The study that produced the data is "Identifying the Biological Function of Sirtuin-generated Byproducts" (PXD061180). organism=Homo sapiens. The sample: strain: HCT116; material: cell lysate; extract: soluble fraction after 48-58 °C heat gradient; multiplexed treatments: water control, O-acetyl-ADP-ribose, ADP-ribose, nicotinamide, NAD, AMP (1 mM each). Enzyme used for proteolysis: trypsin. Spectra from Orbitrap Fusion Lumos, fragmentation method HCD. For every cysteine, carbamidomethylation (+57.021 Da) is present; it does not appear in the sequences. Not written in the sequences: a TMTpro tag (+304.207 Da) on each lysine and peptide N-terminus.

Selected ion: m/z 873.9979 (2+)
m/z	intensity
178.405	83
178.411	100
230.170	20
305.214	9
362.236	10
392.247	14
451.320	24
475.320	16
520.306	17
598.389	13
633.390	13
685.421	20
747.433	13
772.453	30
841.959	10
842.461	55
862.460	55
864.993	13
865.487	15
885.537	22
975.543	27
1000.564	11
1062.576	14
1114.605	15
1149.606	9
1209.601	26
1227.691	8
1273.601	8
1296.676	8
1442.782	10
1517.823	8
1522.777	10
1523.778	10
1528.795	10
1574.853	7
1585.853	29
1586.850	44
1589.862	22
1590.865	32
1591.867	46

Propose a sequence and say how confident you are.
SQLNDISSFK
Confidence: very strong

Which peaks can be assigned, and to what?
862.460,b5+
772.453,y4+
975.543,b6+
451.320,y1+
885.537,y5+
685.421,y3+
520.306,b2+
1114.605,y7+
865.487,precursor-NH3++
392.247,b1+
1062.576,b7+
864.993,precursor-H2O++
633.390,b3+
747.433,b4+
598.389,y2+
1000.564,y6+
1149.606,b8+
305.214,whole tag
1227.691,y8+
1296.676,b9+

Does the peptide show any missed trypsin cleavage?
The peptide contains none.